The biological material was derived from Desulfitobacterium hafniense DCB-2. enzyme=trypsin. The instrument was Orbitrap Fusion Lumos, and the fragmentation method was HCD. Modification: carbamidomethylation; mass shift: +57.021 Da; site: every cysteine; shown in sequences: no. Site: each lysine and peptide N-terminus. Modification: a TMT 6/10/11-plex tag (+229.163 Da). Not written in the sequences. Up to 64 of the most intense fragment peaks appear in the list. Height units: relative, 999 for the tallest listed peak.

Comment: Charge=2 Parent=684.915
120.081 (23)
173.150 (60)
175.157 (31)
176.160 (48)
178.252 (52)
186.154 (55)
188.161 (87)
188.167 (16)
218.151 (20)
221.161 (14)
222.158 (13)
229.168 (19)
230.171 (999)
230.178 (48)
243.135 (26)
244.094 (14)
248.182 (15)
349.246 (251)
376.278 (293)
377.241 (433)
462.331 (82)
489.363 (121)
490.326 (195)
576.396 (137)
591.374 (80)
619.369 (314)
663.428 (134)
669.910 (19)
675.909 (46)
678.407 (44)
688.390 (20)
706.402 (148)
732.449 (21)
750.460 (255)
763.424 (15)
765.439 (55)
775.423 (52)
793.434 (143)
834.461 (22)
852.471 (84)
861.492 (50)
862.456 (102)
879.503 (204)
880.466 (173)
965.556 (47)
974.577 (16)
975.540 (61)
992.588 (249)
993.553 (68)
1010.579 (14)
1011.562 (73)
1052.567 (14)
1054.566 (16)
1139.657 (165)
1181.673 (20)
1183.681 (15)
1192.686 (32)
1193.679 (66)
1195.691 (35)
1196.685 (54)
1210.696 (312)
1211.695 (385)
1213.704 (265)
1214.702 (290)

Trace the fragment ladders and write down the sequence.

The precursor at m/z 684.915 with charge 2+ has a neutral mass of 1367.815 Da.

y series | from C-terminus | start H2O + H+ (19.018):
y1 376.278: +357.260 = K(+229.16)
y2 489.363: +113.085 = L/I
y3 576.396: +87.033 = S
y4 663.428: +87.032 = S
y5 750.460: +87.032 = S
y6 879.503: +129.043 = E
y7 992.588: +113.085 = L/I
Difference between MH+ and the last y ion: 376.23 = F with the terminal +229.16

b series from the N-terminal end, starting value H+ (1.007):
b1 377.241: +376.234 = F with the terminal +229.16
b2 490.326: +113.085 = L/I
b3 619.369: +129.043 = E
b4 706.402: +87.033 = S
b5 793.434: +87.032 = S
b6 880.466: +87.032 = S
b7 993.553: +113.087 = L/I
From the last b ion to the whole peptide (MH+ - H2O): 357.26 = K(+229.16)

Matched to FLESSSLK, 1367.807 Da calc. The masses do not tell L from I, so that choice is not read from the ladders.

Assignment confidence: 99%
Fragment matches:
ion	m/z
y1 +K	376.28
y2 +L	489.36
y3 +S	576.40
y4 +S	663.43
y5 +S	750.46
y6 +E	879.50
y7 +L	992.59
b1 +F	377.24
b2 +L	490.33
b3 +E	619.37
b4 +S	706.40
b5 +S	793.43
b6 +S	880.47
b7 +L	993.55
y5-H2O	732.45
y6-H2O	861.49
y7-H2O	974.58
b4-H2O	688.39
b5-H2O	775.42
b6-H2O	862.46
b7-H2O	975.54
a1	349.25
a2	462.33
a3	591.37
a4	678.41
a5	765.44
a6	852.47
a7	965.56
p-H2O(2+)	675.91
LE internal	243.14
imm. F	120.08
tag ion	230.17